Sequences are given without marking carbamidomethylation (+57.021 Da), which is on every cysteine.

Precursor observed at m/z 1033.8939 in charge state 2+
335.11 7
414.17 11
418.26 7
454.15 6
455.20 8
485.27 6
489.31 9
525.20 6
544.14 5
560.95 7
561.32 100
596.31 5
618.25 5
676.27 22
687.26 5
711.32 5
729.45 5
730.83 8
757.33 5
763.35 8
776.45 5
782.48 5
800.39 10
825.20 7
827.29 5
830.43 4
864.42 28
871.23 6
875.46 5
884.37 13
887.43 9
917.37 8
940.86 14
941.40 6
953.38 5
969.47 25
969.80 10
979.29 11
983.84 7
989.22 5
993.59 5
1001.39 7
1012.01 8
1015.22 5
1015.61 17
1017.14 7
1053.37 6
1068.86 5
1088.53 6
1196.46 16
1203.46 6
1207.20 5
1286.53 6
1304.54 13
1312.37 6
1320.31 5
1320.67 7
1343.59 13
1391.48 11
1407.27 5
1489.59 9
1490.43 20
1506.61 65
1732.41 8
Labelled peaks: 335.11 -> y2, 414.17 -> b4, 561.32 -> y4, 676.27 -> y5, 763.35 -> y6, 827.29 -> y13^2+, 864.42 -> y7, 884.37 -> y14^2+, 940.86 -> y15^2+, 979.29 -> y8, 1088.53 -> b9, 1196.46 -> y10, 1203.46 -> b10, 1286.53 -> b11-H2O, 1304.54 -> b11, 1343.59 -> y11, 1391.48 -> b12, 1489.59 -> b13-NH3, 1490.43 -> y12, 1506.61 -> b13
Match: SVLNYM[Oxidation]M[Oxidation]GCDTSDPECR
How sure: almost certain
Competing matches: none in contention
PTMs: oxidation on M6 and oxidation on M7; Formula: C80H127N23O33S4; Calculated mass: 2065.7849 Da; Precursor error: -5.7 ppm; Share of listed intensity explained: 56%; Bond coverage: 12 of 16; Taxon: Prymnesium parvum; Neutral mass: 2065.773 Da

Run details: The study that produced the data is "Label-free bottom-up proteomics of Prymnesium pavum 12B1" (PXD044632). The biological source of the sample is Prymnesium parvum. Experimental condition: strain: 12B1; material: lyophilized cell pellet; extract: tryptic peptides (urea/SDS lysate). The sample was digested using trypsin. Spectra were acquired by CID fragmentation; the instrument was Orbitrap Fusion. Fragment tolerance: 0.5 m/z.